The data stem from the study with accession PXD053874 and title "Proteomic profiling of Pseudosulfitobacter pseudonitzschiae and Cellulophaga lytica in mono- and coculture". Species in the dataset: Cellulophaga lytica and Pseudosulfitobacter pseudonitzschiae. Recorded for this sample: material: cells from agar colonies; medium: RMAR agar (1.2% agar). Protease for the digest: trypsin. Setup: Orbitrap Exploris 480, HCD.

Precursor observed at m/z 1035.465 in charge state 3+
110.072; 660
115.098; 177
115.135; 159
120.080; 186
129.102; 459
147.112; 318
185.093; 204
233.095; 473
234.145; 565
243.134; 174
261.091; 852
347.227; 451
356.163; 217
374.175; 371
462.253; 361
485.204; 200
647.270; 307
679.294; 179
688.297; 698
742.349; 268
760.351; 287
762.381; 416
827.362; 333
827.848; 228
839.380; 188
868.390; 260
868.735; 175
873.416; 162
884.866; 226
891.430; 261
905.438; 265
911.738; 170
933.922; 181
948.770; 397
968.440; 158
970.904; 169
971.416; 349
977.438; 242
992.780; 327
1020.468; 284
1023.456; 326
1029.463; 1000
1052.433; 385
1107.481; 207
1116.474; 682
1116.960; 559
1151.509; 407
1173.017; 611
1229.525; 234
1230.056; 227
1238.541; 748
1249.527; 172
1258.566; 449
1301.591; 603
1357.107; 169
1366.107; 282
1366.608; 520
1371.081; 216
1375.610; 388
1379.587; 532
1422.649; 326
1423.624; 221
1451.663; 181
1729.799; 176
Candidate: EMLESGIIKYGDDFMHSMEEGGWDLSK (99%)
Molecular formula: C135H202N32O46S3; Calculated monoisotopic mass: 3103.3613 Da; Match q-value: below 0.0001; Order not shown by the fragments: E1-M2, S5-G6, G11-D12, F14-M15, G21-W23
Explained peaks:
ion	m/z
immonium H	110.072
immonium F	120.080
y1-H2O	129.102
y1	147.112
a2	233.095
y2	234.145
int. LE	243.134
b2	261.091
y3	347.227
b3-H2O	356.163
b3	374.175
y4	462.253
b4-H2O	485.204
b6	647.270
y12-H2O^2+	679.294
y12^2+	688.297
b7-H2O	742.349
b7	760.351
y7	762.381
y14^2+	827.362
y8-H2O	873.416
y15^2+	884.866
y8	891.430
b16^2+	933.922
y25^3+	948.770
b17-H2O^2+	968.440
y17^2+	970.904
b17^2+	977.438
y9	1020.468
precursor-H2O^3+	1029.463
y18^2+	1052.433
b19^2+	1107.481
y19^2+	1116.474
y10	1151.509
y20^2+	1173.017
y11	1238.541
y23^2+	1301.591
y24-H2O^2+	1357.107
y24^2+	1366.107
y24^2+ iso1	1366.608
b24-NH3^2+	1371.081
y12	1375.610
b24^2+	1379.587
y25^2+	1422.649
b13	1451.663
b15	1729.799